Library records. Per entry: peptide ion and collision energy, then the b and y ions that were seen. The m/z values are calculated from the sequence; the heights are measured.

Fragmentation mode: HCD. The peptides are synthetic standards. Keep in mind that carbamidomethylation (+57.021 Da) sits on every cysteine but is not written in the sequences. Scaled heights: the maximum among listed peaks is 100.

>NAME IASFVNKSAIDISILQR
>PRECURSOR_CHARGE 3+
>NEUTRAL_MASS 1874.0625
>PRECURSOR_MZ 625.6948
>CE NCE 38
# m/z	相対強度 (%)	帰属
175.119	31	y1
185.128	50	b2
272.160	12	b3
303.178	15	y2
416.262	37	y3
419.229	1	b4
529.346	30	y4
616.378	100	y5
622.372	6	y11++
632.340	1	b6
679.394	3	y12++
728.928	1	y13++
729.462	65	y6
760.435	1	b7
802.462	1	y14++
844.489	66	y7
845.978	2	y15++
847.467	8	b8
918.504	12	b9
957.573	28	y8
1028.610	36	y9
1115.642	69	y10
1146.615	5	b11
1243.737	14	y11
1357.780	15	y12
1456.848	2	y13

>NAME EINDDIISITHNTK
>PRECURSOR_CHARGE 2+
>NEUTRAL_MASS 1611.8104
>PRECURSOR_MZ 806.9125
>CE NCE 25
# m/z	相対強度 (%)	帰属
147.113	3	y1
243.134	13	b2
248.160	5	y2
357.177	5	b3
362.203	12	y3
472.204	7	b4
499.262	19	y4
513.801	2	y9++
571.314	7	y10++
587.231	30	b5
600.310	43	y5
628.828	5	y11++
685.849	69	y12++
700.315	31	b6
713.394	16	y6
733.860	1	b13++
742.391	9	y13++
800.426	100	y7
813.399	11	b7
900.431	4	b8
913.510	84	y8
1013.515	2	b9
1026.594	27	y9
1114.563	3	b10
1141.621	21	y10
1251.622	3	b11
1256.648	17	y11
1365.664	4	b12
1370.691	28	y12
1466.712	3	b13

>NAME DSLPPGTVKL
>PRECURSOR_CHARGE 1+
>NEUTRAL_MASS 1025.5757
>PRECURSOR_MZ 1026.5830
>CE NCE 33
# m/z	相対強度 (%)	帰属
203.066	1	b2
260.197	5	y2
316.150	5	b3
359.265	2	y3
413.203	3	b4
460.313	2	y4
517.334	1	y5
614.387	12	y6
668.325	4	b7
711.440	100	y7
767.393	3	b8
824.524	3	y8
911.556	3	y9

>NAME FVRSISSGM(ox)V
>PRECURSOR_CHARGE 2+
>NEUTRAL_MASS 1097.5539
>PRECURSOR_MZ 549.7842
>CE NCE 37
# m/z	相対強度 (%)	帰属
118.086	11	y1
247.144	6	b2
265.122	18	y2
322.143	6	y3
345.700	1	b6++
403.245	12	b3
409.175	1	y4
417.727	6	b8++
490.277	12	b4
496.207	2	y5
603.361	19	b5
690.393	15	b6
777.425	14	b7
834.447	100	b8
852.424	7	y8
981.482	14	b9

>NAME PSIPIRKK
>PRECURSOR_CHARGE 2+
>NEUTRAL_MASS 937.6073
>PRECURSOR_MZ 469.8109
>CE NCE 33
# m/z	相対強度 (%)	帰属
147.113	5	y1
185.092	38	b2
275.208	2	y2
298.176	4	b3
321.227	7	y5++
377.769	2	y6++
431.309	2	y3
544.393	3	y4
641.446	100	y5
754.530	12	y6
792.509	1	b7
841.562	26	y7

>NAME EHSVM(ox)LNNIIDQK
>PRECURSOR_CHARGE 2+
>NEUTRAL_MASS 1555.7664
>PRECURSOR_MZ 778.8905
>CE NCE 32
# m/z	相対強度 (%)	帰属
147.113	17	y1
267.109	100	b2
275.171	41	y2
354.141	31	b3
390.198	49	y3
414.189	1	b7++
453.209	8	b4
471.211	11	b8++
503.282	33	y4
527.753	5	b9++
600.245	9	b5
616.366	11	y5
713.329	7	b6
714.369	11	y12++
730.409	12	y6
827.372	6	b7
844.452	19	y7
941.415	16	b8
957.536	19	y8
1054.499	15	b9
1104.572	18	y9
1167.583	3	b10
1203.640	10	y10
1282.610	6	b11
1290.672	26	y11

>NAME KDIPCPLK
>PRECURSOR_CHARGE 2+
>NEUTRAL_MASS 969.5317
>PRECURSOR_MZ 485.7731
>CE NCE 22
# m/z	相対強度 (%)	帰属
147.113	20	y1
244.129	17	b2
260.197	2	y2
307.652	2	b5++
356.178	4	b6++
357.213	37	b3
357.250	12	y3
364.212	2	y6++
412.720	1	b7++
454.266	2	b4
517.280	5	y4
614.333	94	y5
711.349	2	b6
727.417	37	y6
824.433	26	b7
842.444	100	y7

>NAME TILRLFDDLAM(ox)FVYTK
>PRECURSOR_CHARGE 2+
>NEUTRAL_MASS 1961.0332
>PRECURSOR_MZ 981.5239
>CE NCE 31
# m/z	相対強度 (%)	帰属
147.113	34	y1
215.139	8	b2
248.160	56	y2
411.224	100	y3
484.324	8	b4
510.292	25	y4
544.311	8	b9++
579.830	53	b10++
653.347	70	b11++
657.361	9	y5
726.881	10	b12++
859.504	67	b7
875.433	9	y7
974.531	60	b8
988.517	10	y8
1087.615	19	b9
1103.544	12	y9
1158.652	55	b10
1305.687	40	b11
1551.824	26	b13
1714.887	9	b14

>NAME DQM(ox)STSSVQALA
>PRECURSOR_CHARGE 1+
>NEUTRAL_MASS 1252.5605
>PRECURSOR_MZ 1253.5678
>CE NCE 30
# m/z	相対強度 (%)	帰属
244.093	44	b2
391.128	100	b3
478.160	42	b4
579.208	28	b5
666.240	22	b6
753.272	14	b7
852.340	18	b8
980.399	11	b9
1051.436	39	b10

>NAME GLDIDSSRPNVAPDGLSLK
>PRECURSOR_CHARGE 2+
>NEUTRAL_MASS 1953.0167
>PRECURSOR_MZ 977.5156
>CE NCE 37
# m/z	相対強度 (%)	帰属
147.113	100	y1
171.113	44	b2
260.197	52	y2
286.140	77	b3
347.229	77	y3
399.224	4	b4
460.313	9	y4
471.238	2	b9++
514.251	5	b5
517.334	60	y5
528.259	2	b10++
577.794	3	b11++
632.361	7	y6
720.894	13	y14++
729.414	50	y7
747.863	5	b15++
778.407	3	y15++
800.451	18	y8
834.949	10	y16++
844.416	35	b8
892.463	5	y17++
899.520	2	y9
941.469	8	b9
1055.512	26	b10
1110.615	12	y11
1154.580	30	b11
1225.617	77	b12
1322.670	4	b13
1353.749	3	y13
1437.697	50	b14
1440.781	5	y14
1494.718	21	b15
1555.807	8	y15
1607.802	5	b16
1668.891	3	y16
1694.834	5	b17

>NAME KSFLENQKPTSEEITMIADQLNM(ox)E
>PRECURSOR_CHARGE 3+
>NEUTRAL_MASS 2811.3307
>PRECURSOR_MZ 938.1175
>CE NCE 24
# m/z	相対強度 (%)	帰属
148.060	10	y1
295.096	88	y2
409.139	100	y3
476.287	10	b4
522.223	29	y4
605.329	12	b5
695.354	10	b12++
759.875	17	b13++
765.308	12	y6
816.417	51	b14++
836.345	32	y7
866.941	34	b15++
932.461	90	b16++
949.430	15	y8
975.526	32	b8
989.004	54	b17++
1024.522	29	b18++
1082.036	29	b19++
1146.065	24	b20++
1202.607	15	b21++
1259.628	10	b22++

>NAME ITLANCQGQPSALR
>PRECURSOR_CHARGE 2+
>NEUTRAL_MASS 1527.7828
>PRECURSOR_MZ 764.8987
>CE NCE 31
# m/z	相対強度 (%)	帰属
175.119	22	y1
215.139	20	b2
288.203	7	y2
328.223	5	b3
359.240	5	y3
399.260	5	b4
446.272	3	y4
508.751	3	y9++
513.303	3	b5
543.325	100	y5
565.772	2	y10++
657.833	5	y12++
671.383	7	y6
673.334	5	b6
708.357	2	y13++
728.405	41	y7
801.392	3	b7
856.464	25	y8
986.472	2	b9
1016.494	32	y9
1130.537	42	y10
1201.574	29	y11
1314.658	10	y12
1415.706	3	y13